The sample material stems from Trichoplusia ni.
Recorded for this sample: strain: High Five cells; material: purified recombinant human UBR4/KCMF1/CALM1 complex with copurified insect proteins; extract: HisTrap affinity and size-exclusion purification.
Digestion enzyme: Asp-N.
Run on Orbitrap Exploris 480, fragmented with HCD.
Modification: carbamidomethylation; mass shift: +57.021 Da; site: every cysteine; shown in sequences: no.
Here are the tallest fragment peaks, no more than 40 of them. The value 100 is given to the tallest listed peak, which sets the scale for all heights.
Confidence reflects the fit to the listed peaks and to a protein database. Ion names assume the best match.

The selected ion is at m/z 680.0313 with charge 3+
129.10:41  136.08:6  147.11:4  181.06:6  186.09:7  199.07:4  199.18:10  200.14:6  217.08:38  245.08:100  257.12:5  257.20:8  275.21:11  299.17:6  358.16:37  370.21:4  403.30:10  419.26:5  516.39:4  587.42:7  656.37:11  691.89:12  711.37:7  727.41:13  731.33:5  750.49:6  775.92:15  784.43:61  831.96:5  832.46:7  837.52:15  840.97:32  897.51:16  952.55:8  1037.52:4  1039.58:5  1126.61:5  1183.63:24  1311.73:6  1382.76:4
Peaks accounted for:
129.10  y1-H2O
136.08  Imm-Y
147.11  y1
186.09  int(NA)
200.14  int(AK)
217.08  a2
245.08  b2
257.12  int(NAA)
257.20  y2-H2O
275.21  y2
299.17  int(INA)
358.16  b3
370.21  int(INAA)
403.30  y3
419.26  y7²⁺
516.39  y4
587.42  y5
656.37  y12²⁺
691.89  y13²⁺
727.41  y14²⁺
750.49  y6
775.92  y15-NH3²⁺
784.43  y15²⁺
831.96  y16-H2O²⁺
832.46  y16-H2O²⁺ 13C
837.52  y7
840.97  y16²⁺
897.51  y17²⁺
952.55  y8
1039.58  y9
1126.61  y10
1183.63  y11
1311.73  y12
1382.76  y13
Peptide call: DELINAAKGSSN(deam)SYAIKKK
Assignment confidence: 0.99
Molecular formula: C88H148N24O31 | Monoisotopic mass: 2037.0742 Da | Mass error: -1.1 ppm | Intensity explained: 94% | Measured neutral mass: 2037.072 Da | Order taken from the database: D1-E2